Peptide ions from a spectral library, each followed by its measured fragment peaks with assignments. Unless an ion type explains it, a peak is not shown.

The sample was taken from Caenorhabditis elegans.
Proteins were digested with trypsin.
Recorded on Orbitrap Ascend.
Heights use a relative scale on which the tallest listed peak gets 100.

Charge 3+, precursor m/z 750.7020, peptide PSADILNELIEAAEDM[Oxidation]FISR
120.08	30	imm(F)
175.12	35	y_1
262.15	33	y_2
371.16	26	b_4
484.24	19	b_5
522.30	17	y_4
597.32	32	b_6
605.34	20	y_5-CH4SO
669.34	40	y_5
711.37	19	b_7
720.37	19	y_6-CH4SO
784.37	98	y_6
840.40	79	b_8
849.41	22	y_7-CH4SO
895.40	21	y_7-H2O
913.41	79	y_7
936.47	32	b_9-NH3
953.49	100	b_9
984.44	65	y_8
1055.48	58	y_9
1066.59	32	b_10
1120.53	22	y_10-CH4SO
1184.52	44	y_10
1195.61	27	b_11
1266.66	17	b_12
1297.61	19	y_11
Confidence in the match: confident